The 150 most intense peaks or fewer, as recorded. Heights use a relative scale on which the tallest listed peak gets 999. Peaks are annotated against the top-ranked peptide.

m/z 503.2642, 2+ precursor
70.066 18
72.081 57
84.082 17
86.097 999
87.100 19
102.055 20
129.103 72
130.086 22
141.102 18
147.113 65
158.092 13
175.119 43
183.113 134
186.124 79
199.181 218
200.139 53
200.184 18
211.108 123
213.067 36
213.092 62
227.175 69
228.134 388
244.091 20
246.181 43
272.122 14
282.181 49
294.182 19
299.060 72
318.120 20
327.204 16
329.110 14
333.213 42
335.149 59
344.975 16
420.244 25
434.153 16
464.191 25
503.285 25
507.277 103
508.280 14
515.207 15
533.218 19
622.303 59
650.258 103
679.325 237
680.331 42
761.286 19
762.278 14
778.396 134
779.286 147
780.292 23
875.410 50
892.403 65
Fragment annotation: 147.11 y1 +K, 246.18 y2 +V, 333.21 y3 +S, 420.24 y4 +S, 507.28 y5 +S, 622.30 y6 +D, 679.33 y7 +G, 778.40 y8 +V, 228.13 b2 +LN, 327.20 b3 +V, 129.10 y1-H2O, 130.09 y1-NH3, 875.41 y9-NH3, 211.11 b2-NH3, 200.14 a2, 272.12 int(VGD), 72.08 V immonium, 84.08 K-NH3 immonium, 86.10 L/I immonium, 87.10 L/I immonium M+1, 508.28 y5 M+1, 680.33 y7 M+1
Plausible peptides: {"LNVGDSSSVK": "confident, 99%"}
Theoretical neutral mass: 1004.5138 Da
Matched intensity: 64%
Cleavages seen: 8 of 9
Observed mass: 1004.514 Da

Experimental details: Sample species: Dreissena polymorpha. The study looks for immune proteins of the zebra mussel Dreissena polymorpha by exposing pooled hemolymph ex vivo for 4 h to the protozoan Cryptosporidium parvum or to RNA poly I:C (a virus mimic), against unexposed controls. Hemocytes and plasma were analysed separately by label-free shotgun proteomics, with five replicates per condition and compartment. The proteins underwent trypsin digestion. Analysis was carried out on Q Exactive HF.